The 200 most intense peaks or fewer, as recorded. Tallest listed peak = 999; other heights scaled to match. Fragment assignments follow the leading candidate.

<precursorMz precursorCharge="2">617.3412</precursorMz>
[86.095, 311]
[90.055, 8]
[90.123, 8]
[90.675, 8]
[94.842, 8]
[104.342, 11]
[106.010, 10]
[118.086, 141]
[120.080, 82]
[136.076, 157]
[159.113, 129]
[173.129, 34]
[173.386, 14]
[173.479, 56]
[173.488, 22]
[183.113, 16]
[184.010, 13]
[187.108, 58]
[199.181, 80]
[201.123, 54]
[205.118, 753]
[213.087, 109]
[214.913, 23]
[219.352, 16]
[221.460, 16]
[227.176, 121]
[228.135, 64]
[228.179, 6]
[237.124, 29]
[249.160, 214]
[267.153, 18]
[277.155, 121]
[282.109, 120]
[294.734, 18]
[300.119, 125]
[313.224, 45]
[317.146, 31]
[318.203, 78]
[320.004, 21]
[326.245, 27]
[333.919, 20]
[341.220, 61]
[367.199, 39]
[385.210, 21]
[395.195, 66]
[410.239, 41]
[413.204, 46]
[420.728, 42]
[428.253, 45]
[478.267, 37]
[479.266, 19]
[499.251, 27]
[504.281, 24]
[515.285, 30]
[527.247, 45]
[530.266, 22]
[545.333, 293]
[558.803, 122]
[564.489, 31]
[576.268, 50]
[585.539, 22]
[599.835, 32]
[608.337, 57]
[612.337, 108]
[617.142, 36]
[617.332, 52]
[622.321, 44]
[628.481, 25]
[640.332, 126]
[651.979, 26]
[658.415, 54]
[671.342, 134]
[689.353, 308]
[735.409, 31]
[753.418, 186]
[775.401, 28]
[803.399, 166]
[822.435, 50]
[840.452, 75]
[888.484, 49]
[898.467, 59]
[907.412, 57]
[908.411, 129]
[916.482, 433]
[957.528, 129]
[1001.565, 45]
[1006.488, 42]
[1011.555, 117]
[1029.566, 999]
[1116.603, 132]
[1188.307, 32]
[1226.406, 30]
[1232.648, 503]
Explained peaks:
118.086 y1 +V
205.118 y2 +S
318.203 y3 +I
545.333 y6 +GGL
658.415 y7 +I
957.528 y10 +PDS
277.155 b2 +YL
576.268 b5 +PDS
689.353 b6 +I
803.399 b8 +GG
916.482 b9 +L
1029.566 b10 +I
1116.603 b11 +S
187.108 y2-H2O
671.342 b6-H2O
898.467 b9-H2O
1011.555 b10-H2O
249.160 a2
775.401 a8
888.484 a9
1001.565 a10
608.337 precursor-H2O²⁺
173.129 internal SI-CO
183.113 internal SI-H2O
199.181 internal LI-CO
201.123 internal SI
213.087 internal PD
227.176 internal LI
228.135 internal IGG
282.109 internal PDS-H2O
300.119 internal PDS
341.220 internal IGGL
413.204 internal LPDS
527.247 internal PDSIGG
86.095 immonium L/I
136.076 immonium Y
228.179 internal LI isotope
Candidate: YLPDSIGGLISV
ID confidence: confident, 99%
PTMs: none | Elemental formula: C57H92N12O18 | Calculated monoisotopic mass: 1232.6653 Da | Precursor error: +2.1 ppm | Share of listed intensity explained: 67% | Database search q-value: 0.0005 | Residues whose order the peaks leave open: Y1-L2, P3-S5

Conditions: Origin (species): Homo sapiens. Sample conditions: run type: fraction series; strain: SK-N-MC expressing HLA-A*02:01; material: cells; health: Ewing sarcoma; treatment: untreated; extract: HLA class I peptides (bb7.2 immunoprecipitation); fraction: 8. Protease treatment was omitted before the peptides were measured. MS/MS acquired on Orbitrap Fusion.